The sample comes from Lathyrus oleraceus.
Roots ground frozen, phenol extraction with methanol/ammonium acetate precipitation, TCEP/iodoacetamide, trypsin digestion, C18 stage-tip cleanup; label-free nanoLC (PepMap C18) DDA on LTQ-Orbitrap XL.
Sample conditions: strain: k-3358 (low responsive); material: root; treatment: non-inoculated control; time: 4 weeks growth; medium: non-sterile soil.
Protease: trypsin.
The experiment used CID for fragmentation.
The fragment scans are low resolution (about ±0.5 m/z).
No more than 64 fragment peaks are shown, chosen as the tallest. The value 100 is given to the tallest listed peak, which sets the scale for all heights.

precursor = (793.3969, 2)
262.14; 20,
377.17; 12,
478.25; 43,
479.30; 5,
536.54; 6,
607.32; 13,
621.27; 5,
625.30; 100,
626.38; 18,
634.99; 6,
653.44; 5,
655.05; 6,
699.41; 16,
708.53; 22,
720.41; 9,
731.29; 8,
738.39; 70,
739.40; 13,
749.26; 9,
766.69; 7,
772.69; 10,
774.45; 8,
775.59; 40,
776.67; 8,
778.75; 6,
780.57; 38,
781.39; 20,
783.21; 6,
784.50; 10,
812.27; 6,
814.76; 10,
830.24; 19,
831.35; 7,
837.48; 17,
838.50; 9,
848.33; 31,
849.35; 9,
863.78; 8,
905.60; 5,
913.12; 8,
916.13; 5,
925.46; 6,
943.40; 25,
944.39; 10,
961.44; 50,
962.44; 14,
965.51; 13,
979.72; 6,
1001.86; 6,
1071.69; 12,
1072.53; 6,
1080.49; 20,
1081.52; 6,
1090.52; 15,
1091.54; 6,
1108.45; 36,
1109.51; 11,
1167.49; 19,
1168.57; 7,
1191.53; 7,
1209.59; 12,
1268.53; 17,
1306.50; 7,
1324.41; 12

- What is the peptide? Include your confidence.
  {"GLFTSDQVLFTDSR": "99%"}

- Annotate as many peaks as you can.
    625.30 y5
  738.39 y6
  961.44 b9
  478.25 y4
  1108.45 b10
  848.33 b8
  943.40 b9-H2O
  708.53 y12 2+
  1080.49 y9
  262.14 y2
  1167.49 y10
  626.38 y5 13C
  837.48 y7
  1268.53 y11
  699.41 y12-H2O 2+
  1090.52 b10-H2O
  962.44 b9 13C
  739.40 y6 13C
  965.51 y8
  607.32 y5-H2O
  1209.59 b11
  377.17 y3
  1109.51 b10 13C
  944.39 b9-H2O 13C
  784.50 parent-H2O 2+
  720.41 y6-H2O
  849.35 b8 13C
  749.26 b7
  838.50 y7 13C
  731.29 b7-H2O
  1306.50 b12-H2O
  1191.53 b11-H2O
  1168.57 y10 13C
  1081.52 y9 13C
  634.99 y11 2+
  479.30 y4 13C
  621.27 b6